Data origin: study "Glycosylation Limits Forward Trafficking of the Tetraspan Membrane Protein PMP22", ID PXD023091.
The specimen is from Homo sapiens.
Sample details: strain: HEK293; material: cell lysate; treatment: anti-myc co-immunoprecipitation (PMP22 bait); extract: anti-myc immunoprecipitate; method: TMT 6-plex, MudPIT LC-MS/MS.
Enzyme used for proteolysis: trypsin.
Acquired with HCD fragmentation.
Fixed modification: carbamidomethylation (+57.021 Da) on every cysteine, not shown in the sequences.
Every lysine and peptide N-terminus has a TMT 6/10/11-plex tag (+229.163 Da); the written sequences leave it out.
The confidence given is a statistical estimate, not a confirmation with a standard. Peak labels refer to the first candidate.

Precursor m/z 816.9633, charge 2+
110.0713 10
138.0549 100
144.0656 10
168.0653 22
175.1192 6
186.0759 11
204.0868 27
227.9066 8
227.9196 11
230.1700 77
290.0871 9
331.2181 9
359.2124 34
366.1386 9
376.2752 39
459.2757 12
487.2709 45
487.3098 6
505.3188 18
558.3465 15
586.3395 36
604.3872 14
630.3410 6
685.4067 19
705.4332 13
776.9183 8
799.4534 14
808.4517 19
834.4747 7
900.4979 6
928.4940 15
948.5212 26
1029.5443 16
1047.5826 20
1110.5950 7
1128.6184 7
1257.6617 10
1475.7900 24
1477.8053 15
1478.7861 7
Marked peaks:
230.1700,cleaved tag
331.2181,a1
359.2124,b1
376.2752,y1
459.2757,a2
487.2709,b2
487.3098,y2-H2O
505.3188,y2
558.3465,a3
586.3395,b3
604.3872,y3
685.4067,b4
705.4332,y4
799.4534,b5
808.4517,precursor-NH3 2+
834.4747,y5
900.4979,a6
928.4940,b6
948.5212,y6
1029.5443,b7
1047.5826,y7
1110.5950,b8-H2O
1128.6184,b8
1257.6617,b9
Rank 1: EQVVNETVEK (firm)
Molecular formula: C65[13C]8H123N15[15N]2O24 | Error: -0.9 ppm | Explained intensity: 63% | Cleavages seen: 9 of 9 | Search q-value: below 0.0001 | Source protein: Next to BRCA1 gene 1 protein (NBR1, Q14596) | Location: 163-172 | Protein's organism: Homo sapiens | Observed mass: 1631.912 Da | Order not fixed by the main ion series: none